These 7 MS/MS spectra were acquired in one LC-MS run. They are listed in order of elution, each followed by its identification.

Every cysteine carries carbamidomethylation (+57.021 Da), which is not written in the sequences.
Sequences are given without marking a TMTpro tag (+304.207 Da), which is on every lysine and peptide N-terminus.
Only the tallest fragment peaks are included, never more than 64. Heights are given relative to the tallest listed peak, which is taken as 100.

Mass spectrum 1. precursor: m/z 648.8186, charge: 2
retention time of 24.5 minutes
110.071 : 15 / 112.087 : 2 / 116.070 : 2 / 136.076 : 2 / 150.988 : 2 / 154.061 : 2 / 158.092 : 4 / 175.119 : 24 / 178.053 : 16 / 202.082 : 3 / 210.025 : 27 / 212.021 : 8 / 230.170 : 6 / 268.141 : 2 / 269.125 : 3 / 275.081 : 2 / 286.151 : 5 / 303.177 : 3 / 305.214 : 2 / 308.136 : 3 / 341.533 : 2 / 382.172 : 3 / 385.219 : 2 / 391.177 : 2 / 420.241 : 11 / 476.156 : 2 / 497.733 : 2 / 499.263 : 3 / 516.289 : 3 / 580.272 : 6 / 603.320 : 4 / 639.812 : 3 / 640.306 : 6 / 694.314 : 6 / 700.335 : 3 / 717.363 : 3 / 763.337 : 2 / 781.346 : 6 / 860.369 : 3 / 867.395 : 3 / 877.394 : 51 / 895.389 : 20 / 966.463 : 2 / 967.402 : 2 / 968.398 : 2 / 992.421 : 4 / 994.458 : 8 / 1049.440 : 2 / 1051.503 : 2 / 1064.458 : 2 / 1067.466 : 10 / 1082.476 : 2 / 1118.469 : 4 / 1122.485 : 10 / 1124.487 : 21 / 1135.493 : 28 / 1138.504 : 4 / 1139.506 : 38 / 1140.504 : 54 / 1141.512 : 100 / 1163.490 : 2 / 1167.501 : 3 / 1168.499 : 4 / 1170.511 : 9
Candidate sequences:
1. DCNSNVQR: 99%
Marked peaks:
110.071 : 15 unassigned / 112.087 : 2 immonium R-NH3 / 116.070 : 2 unassigned / 136.076 : 2 unassigned / 150.988 : 2 unassigned / 154.061 : 2 unassigned / 158.092 : 4 y1-NH3 / 175.119 : 24 y1 / 178.053 : 16 unassigned / 202.082 : 3 unassigned / 210.025 : 27 unassigned / 212.021 : 8 unassigned / 230.170 : 6 unassigned / 268.141 : 2 unassigned / 269.125 : 3 unassigned / 275.081 : 2 unassigned / 286.151 : 5 y2-NH3 / 303.177 : 3 y2 / 305.214 : 2 whole tag / 308.136 : 3 unassigned / 341.533 : 2 unassigned / 382.172 : 3 unassigned / 385.219 : 2 y3-NH3 / 391.177 : 2 unassigned / 420.241 : 11 b1 / 476.156 : 2 internal CNSN / 497.733 : 2 unassigned / 499.263 : 3 y4-NH3 / 516.289 : 3 y4 / 580.272 : 6 b2 / 603.320 : 4 y5 / 639.812 : 3 parent-H2O²⁺ / 640.306 : 6 parent-NH3²⁺ / 694.314 : 6 b3 / 700.335 : 3 y6-NH3 / 717.363 : 3 y6 / 763.337 : 2 b4-H2O / 781.346 : 6 b4 / 860.369 : 3 y7-NH3 / 867.395 : 3 a5 / 877.394 : 51 y7 / 895.389 : 20 b5 / 966.463 : 2 a6 / 967.402 : 2 unassigned / 968.398 : 2 unassigned / 992.421 : 4 unassigned / 994.458 : 8 b6 / 1049.440 : 2 unassigned / 1051.503 : 2 unassigned / 1064.458 : 2 unassigned / 1067.466 : 10 unassigned / 1082.476 : 2 unassigned / 1118.469 : 4 unassigned / 1122.485 : 10 unassigned / 1124.487 : 21 unassigned / 1135.493 : 28 unassigned / 1138.504 : 4 unassigned / 1139.506 : 38 unassigned / 1140.504 : 54 unassigned / 1141.512 : 100 unassigned / 1163.490 : 2 unassigned / 1167.501 : 3 unassigned / 1168.499 : 4 unassigned / 1170.511 : 9 unassigned

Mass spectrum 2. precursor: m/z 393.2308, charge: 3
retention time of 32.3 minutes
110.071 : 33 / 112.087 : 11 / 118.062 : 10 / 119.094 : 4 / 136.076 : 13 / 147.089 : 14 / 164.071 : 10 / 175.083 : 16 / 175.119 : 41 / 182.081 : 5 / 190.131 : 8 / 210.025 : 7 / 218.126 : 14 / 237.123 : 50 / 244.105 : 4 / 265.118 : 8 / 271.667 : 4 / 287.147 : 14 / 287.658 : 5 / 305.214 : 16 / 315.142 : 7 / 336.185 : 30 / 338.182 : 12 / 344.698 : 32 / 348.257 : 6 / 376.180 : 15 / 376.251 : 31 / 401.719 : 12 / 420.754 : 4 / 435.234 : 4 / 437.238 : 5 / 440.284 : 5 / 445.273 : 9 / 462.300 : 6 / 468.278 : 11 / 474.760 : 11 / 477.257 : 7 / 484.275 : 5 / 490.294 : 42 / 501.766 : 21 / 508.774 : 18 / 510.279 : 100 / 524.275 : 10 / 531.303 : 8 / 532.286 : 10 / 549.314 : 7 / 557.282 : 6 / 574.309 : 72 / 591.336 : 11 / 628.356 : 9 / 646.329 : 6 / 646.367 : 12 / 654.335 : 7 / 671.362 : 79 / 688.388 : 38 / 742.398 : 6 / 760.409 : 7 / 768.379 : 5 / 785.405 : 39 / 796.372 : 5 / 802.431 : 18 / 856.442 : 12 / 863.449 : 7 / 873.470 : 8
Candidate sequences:
1. ANPPRYR: 98%
Marked peaks:
110.071 : 33 unassigned / 112.087 : 11 immonium R-NH3 / 118.062 : 10 unassigned / 119.094 : 4 unassigned / 136.076 : 13 immonium Y / 147.089 : 14 unassigned / 164.071 : 10 unassigned / 175.083 : 16 unassigned / 175.119 : 41 y1 / 182.081 : 5 unassigned / 190.131 : 8 unassigned / 210.025 : 7 unassigned / 218.126 : 14 unassigned / 237.123 : 50 unassigned / 244.105 : 4 unassigned / 265.118 : 8 unassigned / 271.667 : 4 unassigned / 287.147 : 14 unassigned / 287.658 : 5 y4-NH3²⁺ / 305.214 : 16 whole tag / 315.142 : 7 unassigned / 336.185 : 30 y5-NH3²⁺ / 338.182 : 12 y2 / 344.698 : 32 y5²⁺ / 348.257 : 6 a1 / 376.180 : 15 unassigned / 376.251 : 31 b1 / 401.719 : 12 y6²⁺ / 420.754 : 4 b5²⁺ / 435.234 : 4 unassigned / 437.238 : 5 unassigned / 440.284 : 5 unassigned / 445.273 : 9 unassigned / 462.300 : 6 a2 / 468.278 : 11 unassigned / 474.760 : 11 unassigned / 477.257 : 7 y3-NH3 / 484.275 : 5 unassigned / 490.294 : 42 b2 / 501.766 : 21 unassigned / 508.774 : 18 unassigned / 510.279 : 100 unassigned / 524.275 : 10 unassigned / 531.303 : 8 unassigned / 532.286 : 10 unassigned / 549.314 : 7 unassigned / 557.282 : 6 unassigned / 574.309 : 72 y4-NH3 / 591.336 : 11 y4 / 628.356 : 9 unassigned / 646.329 : 6 unassigned / 646.367 : 12 unassigned / 654.335 : 7 unassigned / 671.362 : 79 y5-NH3 / 688.388 : 38 y5 / 742.398 : 6 unassigned / 760.409 : 7 unassigned / 768.379 : 5 unassigned / 785.405 : 39 y6-NH3 / 796.372 : 5 unassigned / 802.431 : 18 y6 / 856.442 : 12 unassigned / 863.449 : 7 unassigned / 873.470 : 8 unassigned

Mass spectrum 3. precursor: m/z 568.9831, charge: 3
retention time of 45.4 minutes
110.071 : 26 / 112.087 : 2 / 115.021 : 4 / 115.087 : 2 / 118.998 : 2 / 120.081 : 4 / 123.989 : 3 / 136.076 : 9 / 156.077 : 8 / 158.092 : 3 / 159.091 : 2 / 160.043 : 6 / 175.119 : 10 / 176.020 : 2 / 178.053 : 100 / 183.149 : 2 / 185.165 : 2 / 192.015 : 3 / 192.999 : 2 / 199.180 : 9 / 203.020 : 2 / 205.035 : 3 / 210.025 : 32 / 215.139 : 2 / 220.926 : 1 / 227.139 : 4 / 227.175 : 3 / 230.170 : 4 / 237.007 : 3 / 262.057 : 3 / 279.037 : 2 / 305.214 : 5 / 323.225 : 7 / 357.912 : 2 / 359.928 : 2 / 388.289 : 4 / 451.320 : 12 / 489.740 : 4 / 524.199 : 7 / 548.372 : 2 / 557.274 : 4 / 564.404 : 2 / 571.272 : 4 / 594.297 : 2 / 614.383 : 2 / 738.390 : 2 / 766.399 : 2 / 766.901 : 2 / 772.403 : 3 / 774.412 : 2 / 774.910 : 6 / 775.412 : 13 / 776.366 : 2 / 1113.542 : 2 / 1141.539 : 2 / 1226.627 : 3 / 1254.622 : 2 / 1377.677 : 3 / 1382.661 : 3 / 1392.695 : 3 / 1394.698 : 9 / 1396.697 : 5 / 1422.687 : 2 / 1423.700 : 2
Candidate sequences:
1. RDCQNYIK: 85%
Marked peaks:
110.071 : 26 unassigned / 112.087 : 2 immonium R-NH3 / 115.021 : 4 unassigned / 115.087 : 2 unassigned / 118.998 : 2 unassigned / 120.081 : 4 unassigned / 123.989 : 3 unassigned / 136.076 : 9 immonium Y / 156.077 : 8 unassigned / 158.092 : 3 unassigned / 159.091 : 2 unassigned / 160.043 : 6 unassigned / 175.119 : 10 unassigned / 176.020 : 2 unassigned / 178.053 : 100 unassigned / 183.149 : 2 unassigned / 185.165 : 2 unassigned / 192.015 : 3 unassigned / 192.999 : 2 unassigned / 199.180 : 9 unassigned / 203.020 : 2 unassigned / 205.035 : 3 unassigned / 210.025 : 32 unassigned / 215.139 : 2 unassigned / 220.926 : 1 unassigned / 227.139 : 4 unassigned / 227.175 : 3 unassigned / 230.170 : 4 unassigned / 237.007 : 3 unassigned / 262.057 : 3 unassigned / 279.037 : 2 unassigned / 305.214 : 5 whole tag / 323.225 : 7 unassigned / 357.912 : 2 unassigned / 359.928 : 2 unassigned / 388.289 : 4 unassigned / 451.320 : 12 y1 / 489.740 : 4 b5²⁺ / 524.199 : 7 unassigned / 548.372 : 2 unassigned / 557.274 : 4 unassigned / 564.404 : 2 y2 / 571.272 : 4 b6²⁺ / 594.297 : 2 unassigned / 614.383 : 2 unassigned / 738.390 : 2 unassigned / 766.399 : 2 unassigned / 766.901 : 2 unassigned / 772.403 : 3 unassigned / 774.412 : 2 unassigned / 774.910 : 6 unassigned / 775.412 : 13 unassigned / 776.366 : 2 unassigned / 1113.542 : 2 a6 / 1141.539 : 2 b6 / 1226.627 : 3 a7 / 1254.622 : 2 b7 / 1377.677 : 3 unassigned / 1382.661 : 3 unassigned / 1392.695 : 3 unassigned / 1394.698 : 9 unassigned / 1396.697 : 5 unassigned / 1422.687 : 2 unassigned / 1423.700 : 2 unassigned

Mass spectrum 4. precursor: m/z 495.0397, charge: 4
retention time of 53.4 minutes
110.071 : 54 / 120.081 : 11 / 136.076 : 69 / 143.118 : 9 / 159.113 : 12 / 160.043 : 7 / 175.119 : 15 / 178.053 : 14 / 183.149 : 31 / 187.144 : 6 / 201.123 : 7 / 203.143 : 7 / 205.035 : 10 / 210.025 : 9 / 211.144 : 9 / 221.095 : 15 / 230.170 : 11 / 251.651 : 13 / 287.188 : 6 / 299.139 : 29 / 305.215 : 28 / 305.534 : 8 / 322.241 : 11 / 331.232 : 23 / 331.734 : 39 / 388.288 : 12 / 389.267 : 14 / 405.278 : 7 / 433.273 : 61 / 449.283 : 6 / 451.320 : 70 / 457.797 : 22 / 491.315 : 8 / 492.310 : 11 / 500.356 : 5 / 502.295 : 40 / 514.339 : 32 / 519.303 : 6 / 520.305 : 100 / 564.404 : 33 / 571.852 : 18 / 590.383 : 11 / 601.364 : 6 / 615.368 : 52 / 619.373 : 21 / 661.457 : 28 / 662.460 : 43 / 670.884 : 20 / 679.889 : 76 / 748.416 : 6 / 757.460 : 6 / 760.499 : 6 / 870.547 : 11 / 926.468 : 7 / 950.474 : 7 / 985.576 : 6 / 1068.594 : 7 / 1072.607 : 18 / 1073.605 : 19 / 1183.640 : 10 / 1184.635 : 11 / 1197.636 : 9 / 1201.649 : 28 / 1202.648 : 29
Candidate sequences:
1. QSVESDIHGLRK: 99%
Marked peaks:
110.071 : 54 immonium H / 120.081 : 11 unassigned / 136.076 : 69 unassigned / 143.118 : 9 unassigned / 159.113 : 12 unassigned / 160.043 : 7 unassigned / 175.119 : 15 unassigned / 178.053 : 14 unassigned / 183.149 : 31 unassigned / 187.144 : 6 unassigned / 201.123 : 7 unassigned / 203.143 : 7 y2³⁺ / 205.035 : 10 unassigned / 210.025 : 9 unassigned / 211.144 : 9 unassigned / 221.095 : 15 unassigned / 230.170 : 11 unassigned / 251.651 : 13 unassigned / 287.188 : 6 unassigned / 299.139 : 29 unassigned / 305.215 : 28 whole tag / 305.534 : 8 y5³⁺ / 322.241 : 11 unassigned / 331.232 : 23 unassigned / 331.734 : 39 unassigned / 388.288 : 12 unassigned / 389.267 : 14 y4²⁺ / 405.278 : 7 a1 / 433.273 : 61 b1 / 449.283 : 6 y5-NH3²⁺ / 451.320 : 70 y1 / 457.797 : 22 y5²⁺ / 491.315 : 8 unassigned / 492.310 : 11 a2 / 500.356 : 5 unassigned / 502.295 : 40 b2-H2O / 514.339 : 32 y6²⁺ / 519.303 : 6 unassigned / 520.305 : 100 b2 / 564.404 : 33 unassigned / 571.852 : 18 y7²⁺ / 590.383 : 11 unassigned / 601.364 : 6 b3-H2O / 615.368 : 52 y8²⁺ / 619.373 : 21 b3 / 661.457 : 28 unassigned / 662.460 : 43 unassigned / 670.884 : 20 y9-H2O²⁺ / 679.889 : 76 y9²⁺ / 748.416 : 6 b4 / 757.460 : 6 unassigned / 760.499 : 6 y4-NH3 / 870.547 : 11 unassigned / 926.468 : 7 unassigned / 950.474 : 7 b6 / 985.576 : 6 unassigned / 1068.594 : 7 unassigned / 1072.607 : 18 unassigned / 1073.605 : 19 unassigned / 1183.640 : 10 unassigned / 1184.635 : 11 unassigned / 1197.636 : 9 unassigned / 1201.649 : 28 unassigned / 1202.648 : 29 unassigned

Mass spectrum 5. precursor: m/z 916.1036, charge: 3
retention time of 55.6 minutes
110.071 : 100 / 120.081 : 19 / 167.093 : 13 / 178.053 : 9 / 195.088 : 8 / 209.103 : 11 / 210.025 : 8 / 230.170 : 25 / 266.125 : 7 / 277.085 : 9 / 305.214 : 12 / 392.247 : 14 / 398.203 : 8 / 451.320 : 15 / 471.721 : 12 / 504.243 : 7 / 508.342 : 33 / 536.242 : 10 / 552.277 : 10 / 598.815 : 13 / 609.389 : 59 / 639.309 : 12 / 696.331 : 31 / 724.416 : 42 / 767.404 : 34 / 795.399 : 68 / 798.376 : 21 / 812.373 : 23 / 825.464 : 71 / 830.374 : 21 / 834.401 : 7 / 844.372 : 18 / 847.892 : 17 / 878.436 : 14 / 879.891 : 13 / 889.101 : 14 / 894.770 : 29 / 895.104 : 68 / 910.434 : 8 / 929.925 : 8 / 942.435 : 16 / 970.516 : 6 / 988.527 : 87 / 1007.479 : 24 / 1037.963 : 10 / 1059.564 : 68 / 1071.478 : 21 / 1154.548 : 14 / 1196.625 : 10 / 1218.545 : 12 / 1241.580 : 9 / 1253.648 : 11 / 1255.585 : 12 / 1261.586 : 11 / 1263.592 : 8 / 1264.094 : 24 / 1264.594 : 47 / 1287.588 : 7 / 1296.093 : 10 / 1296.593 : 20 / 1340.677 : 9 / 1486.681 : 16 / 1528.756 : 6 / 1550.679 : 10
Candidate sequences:
1. SCSGVM[Oxidation]EFSTSGHAYTDTGK: 99%
Marked peaks:
110.071 : 100 immonium H / 120.081 : 19 immonium F / 167.093 : 13 internal GH-CO / 178.053 : 9 unassigned / 195.088 : 8 internal GH / 209.103 : 11 internal HA / 210.025 : 8 unassigned / 230.170 : 25 unassigned / 266.125 : 7 internal GHA / 277.085 : 9 internal M[Oxidation]E / 305.214 : 12 whole tag / 392.247 : 14 b1 / 398.203 : 8 unassigned / 451.320 : 15 y1 / 471.721 : 12 unassigned / 504.243 : 7 unassigned / 508.342 : 33 y2 / 536.242 : 10 unassigned / 552.277 : 10 b2 / 598.815 : 13 y8²⁺ / 609.389 : 59 y3 / 639.309 : 12 b3 / 696.331 : 31 b4 / 724.416 : 42 y4 / 767.404 : 34 a5 / 795.399 : 68 b5 / 798.376 : 21 unassigned / 812.373 : 23 unassigned / 825.464 : 71 y5 / 830.374 : 21 unassigned / 834.401 : 7 unassigned / 844.372 : 18 b13²⁺ / 847.892 : 17 unassigned / 878.436 : 14 b6-CH4SO / 879.891 : 13 b14²⁺ / 889.101 : 14 unassigned / 894.770 : 29 parent-CH4SO³⁺ / 895.104 : 68 parent-CH4SO³⁺ isotope / 910.434 : 8 parent-NH3³⁺ / 929.925 : 8 unassigned / 942.435 : 16 b6 / 970.516 : 6 y6-H2O / 988.527 : 87 y6 / 1007.479 : 24 b7-CH4SO / 1037.963 : 10 unassigned / 1059.564 : 68 y7 / 1071.478 : 21 b7 / 1154.548 : 14 b8-CH4SO / 1196.625 : 10 y8 / 1218.545 : 12 b8 / 1241.580 : 9 b9-CH4SO / 1253.648 : 11 y9 / 1255.585 : 12 unassigned / 1261.586 : 11 unassigned / 1263.592 : 8 unassigned / 1264.094 : 24 unassigned / 1264.594 : 47 unassigned / 1287.588 : 7 unassigned / 1296.093 : 10 unassigned / 1296.593 : 20 unassigned / 1340.677 : 9 y10 / 1486.681 : 16 b12-CH4SO / 1528.756 : 6 y12 / 1550.679 : 10 b12

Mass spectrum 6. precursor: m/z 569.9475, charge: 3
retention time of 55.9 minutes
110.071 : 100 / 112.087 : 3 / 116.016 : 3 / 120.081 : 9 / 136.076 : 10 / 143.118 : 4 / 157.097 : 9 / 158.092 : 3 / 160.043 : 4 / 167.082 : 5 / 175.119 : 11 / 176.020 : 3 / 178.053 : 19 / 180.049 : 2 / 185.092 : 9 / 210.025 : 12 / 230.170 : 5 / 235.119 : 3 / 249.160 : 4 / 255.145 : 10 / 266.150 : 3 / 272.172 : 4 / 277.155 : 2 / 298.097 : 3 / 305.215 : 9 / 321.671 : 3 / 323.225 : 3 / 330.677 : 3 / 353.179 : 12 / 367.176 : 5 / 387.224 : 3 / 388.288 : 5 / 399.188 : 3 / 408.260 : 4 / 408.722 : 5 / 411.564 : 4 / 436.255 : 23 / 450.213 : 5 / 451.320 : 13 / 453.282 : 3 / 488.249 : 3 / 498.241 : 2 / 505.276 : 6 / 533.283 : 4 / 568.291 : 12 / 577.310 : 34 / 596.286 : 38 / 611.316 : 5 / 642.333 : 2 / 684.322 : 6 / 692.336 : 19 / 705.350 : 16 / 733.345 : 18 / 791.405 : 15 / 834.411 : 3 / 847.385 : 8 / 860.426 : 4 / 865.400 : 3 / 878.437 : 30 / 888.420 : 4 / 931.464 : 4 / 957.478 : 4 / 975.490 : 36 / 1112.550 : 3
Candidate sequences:
1. MCHPSVDGFTPR: 99%
Marked peaks:
110.071 : 100 immonium H / 112.087 : 3 immonium R-NH3 / 116.016 : 3 unassigned / 120.081 : 9 immonium F / 136.076 : 10 unassigned / 143.118 : 4 unassigned / 157.097 : 9 internal PS-CO / 158.092 : 3 y1-NH3 / 160.043 : 4 unassigned / 167.082 : 5 internal PS-H2O / 175.119 : 11 y1 / 176.020 : 3 unassigned / 178.053 : 19 unassigned / 180.049 : 2 unassigned / 185.092 : 9 internal PS / 210.025 : 12 unassigned / 230.170 : 5 unassigned / 235.119 : 3 internal HP / 249.160 : 4 unassigned / 255.145 : 10 y2-NH3 / 266.150 : 3 unassigned / 272.172 : 4 y2 / 277.155 : 2 unassigned / 298.097 : 3 internal CH / 305.215 : 9 whole tag / 321.671 : 3 unassigned / 323.225 : 3 unassigned / 330.677 : 3 unassigned / 353.179 : 12 unassigned / 367.176 : 5 b3²⁺ / 387.224 : 3 unassigned / 388.288 : 5 unassigned / 399.188 : 3 internal PSVD / 408.260 : 4 a1 / 408.722 : 5 unassigned / 411.564 : 4 unassigned / 436.255 : 23 b1 / 450.213 : 5 b5-H2O²⁺ / 451.320 : 13 unassigned / 453.282 : 3 unassigned / 488.249 : 3 y9²⁺ / 498.241 : 2 unassigned / 505.276 : 6 unassigned / 533.283 : 4 unassigned / 568.291 : 12 a2 / 577.310 : 34 y5 / 596.286 : 38 b2 / 611.316 : 5 unassigned / 642.333 : 2 unassigned / 684.322 : 6 unassigned / 692.336 : 19 y6 / 705.350 : 16 a3 / 733.345 : 18 b3 / 791.405 : 15 y7 / 834.411 : 3 unassigned / 847.385 : 8 unassigned / 860.426 : 4 y8-H2O / 865.400 : 3 unassigned / 878.437 : 30 y8 / 888.420 : 4 unassigned / 931.464 : 4 unassigned / 957.478 : 4 y9-H2O / 975.490 : 36 y9 / 1112.550 : 3 y10

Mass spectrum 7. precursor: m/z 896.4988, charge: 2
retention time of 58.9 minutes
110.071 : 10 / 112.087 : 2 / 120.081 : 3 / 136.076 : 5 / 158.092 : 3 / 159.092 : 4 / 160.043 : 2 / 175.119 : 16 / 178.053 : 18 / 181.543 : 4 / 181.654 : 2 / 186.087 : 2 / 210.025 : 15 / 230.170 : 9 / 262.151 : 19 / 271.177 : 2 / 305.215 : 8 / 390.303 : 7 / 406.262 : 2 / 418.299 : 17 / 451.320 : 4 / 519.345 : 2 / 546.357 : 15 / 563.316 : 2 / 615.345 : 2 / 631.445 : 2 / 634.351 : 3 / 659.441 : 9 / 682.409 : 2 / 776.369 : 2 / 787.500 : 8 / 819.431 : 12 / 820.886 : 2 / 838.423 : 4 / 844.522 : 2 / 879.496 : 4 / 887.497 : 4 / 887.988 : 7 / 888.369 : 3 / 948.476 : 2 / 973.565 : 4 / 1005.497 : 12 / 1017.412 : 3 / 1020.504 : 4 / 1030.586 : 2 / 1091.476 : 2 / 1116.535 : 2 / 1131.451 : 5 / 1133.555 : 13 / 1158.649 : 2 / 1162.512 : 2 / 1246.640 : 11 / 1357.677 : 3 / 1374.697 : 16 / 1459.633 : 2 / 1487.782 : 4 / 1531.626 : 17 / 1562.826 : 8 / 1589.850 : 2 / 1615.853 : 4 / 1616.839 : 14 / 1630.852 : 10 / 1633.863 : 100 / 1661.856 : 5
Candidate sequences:
1. LQIQGEGQASSTIR: 99%
Marked peaks:
110.071 : 10 unassigned / 112.087 : 2 immonium R-NH3 / 120.081 : 3 unassigned / 136.076 : 5 unassigned / 158.092 : 3 y1-NH3 / 159.092 : 4 unassigned / 160.043 : 2 unassigned / 175.119 : 16 y1 / 178.053 : 18 unassigned / 181.543 : 4 unassigned / 181.654 : 2 unassigned / 186.087 : 2 unassigned / 210.025 : 15 unassigned / 230.170 : 9 unassigned / 262.151 : 19 unassigned / 271.177 : 2 y2-NH3 / 305.215 : 8 whole tag / 390.303 : 7 a1 / 406.262 : 2 unassigned / 418.299 : 17 b1 / 451.320 : 4 unassigned / 519.345 : 2 unassigned / 546.357 : 15 b2 / 563.316 : 2 y5 / 615.345 : 2 unassigned / 631.445 : 2 a3 / 634.351 : 3 y6 / 659.441 : 9 b3 / 682.409 : 2 unassigned / 776.369 : 2 unassigned / 787.500 : 8 b4 / 819.431 : 12 y8 / 820.886 : 2 unassigned / 838.423 : 4 unassigned / 844.522 : 2 b5 / 879.496 : 4 unassigned / 887.497 : 4 parent-H2O²⁺ / 887.988 : 7 parent-NH3²⁺ / 888.369 : 3 unassigned / 948.476 : 2 y9 / 973.565 : 4 b6 / 1005.497 : 12 y10 / 1017.412 : 3 unassigned / 1020.504 : 4 unassigned / 1030.586 : 2 b7 / 1091.476 : 2 unassigned / 1116.535 : 2 y11-NH3 / 1131.451 : 5 unassigned / 1133.555 : 13 y11 / 1158.649 : 2 b8 / 1162.512 : 2 unassigned / 1246.640 : 11 y12 / 1357.677 : 3 y13-NH3 / 1374.697 : 16 y13 / 1459.633 : 2 unassigned / 1487.782 : 4 unassigned / 1531.626 : 17 unassigned / 1562.826 : 8 unassigned / 1589.850 : 2 unassigned / 1615.853 : 4 unassigned / 1616.839 : 14 unassigned / 1630.852 : 10 unassigned / 1633.863 : 100 unassigned / 1661.856 : 5 unassigned

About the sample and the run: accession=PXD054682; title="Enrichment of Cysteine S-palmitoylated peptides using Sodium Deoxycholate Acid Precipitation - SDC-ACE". Species in the dataset: Acyrthosiphon pisum and Mus musculus. Sample conditions: material: tissue membrane protein fraction (pooled TMT mix of six tissues); tmt channels: kidney, heart, brain, liver, brown adipose tissue, white adipose tissue (2 replicates each), tissue mixture; extract: SDC-ACE enriched de-palmitoylated peptides; method: TMTpro labelling, high pH RP fractionation, Orbitrap Exploris 480, HCD; fraction: high pH fraction 04. Protease for the digest: trypsin. The experiment used HCD for fragmentation.